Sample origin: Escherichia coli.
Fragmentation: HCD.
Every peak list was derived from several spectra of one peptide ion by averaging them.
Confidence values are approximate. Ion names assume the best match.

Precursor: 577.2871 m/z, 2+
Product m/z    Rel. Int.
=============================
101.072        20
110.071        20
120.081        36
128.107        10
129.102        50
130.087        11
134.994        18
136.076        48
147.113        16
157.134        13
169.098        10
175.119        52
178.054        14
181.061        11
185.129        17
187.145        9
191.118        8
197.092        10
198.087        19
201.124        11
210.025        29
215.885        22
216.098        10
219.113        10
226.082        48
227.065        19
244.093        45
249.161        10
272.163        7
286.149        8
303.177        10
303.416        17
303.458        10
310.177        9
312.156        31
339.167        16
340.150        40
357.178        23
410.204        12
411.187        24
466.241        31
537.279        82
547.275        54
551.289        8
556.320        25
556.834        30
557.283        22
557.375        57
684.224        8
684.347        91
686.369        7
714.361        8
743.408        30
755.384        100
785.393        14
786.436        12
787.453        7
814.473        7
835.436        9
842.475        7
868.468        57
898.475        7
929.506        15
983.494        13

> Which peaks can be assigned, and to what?
101.072 -> Q immonium, 136.076 -> Y immonium, 175.119 -> y(1), 216.098 -> a(2), 226.082 -> b(2)-H2O, 227.065 -> b(2)-NH3, 244.093 -> b(2), 286.149 -> y(2)-NH3, 303.177 -> y(2), 339.167 -> b(3)-H2O, 340.150 -> b(3)-NH3, 357.178 -> b(3), 466.241 -> y(3), 537.279 -> y(4)

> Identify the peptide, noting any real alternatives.
ENLM[+15.9949]LAYQR (confidence 0.99)

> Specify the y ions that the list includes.
y1, y2, y3 and y4.

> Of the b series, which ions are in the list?
b2 and b3.

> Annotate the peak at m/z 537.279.
Identity of m/z 537.279: y(4) - the last 4 residues (AYQR), charge 1+.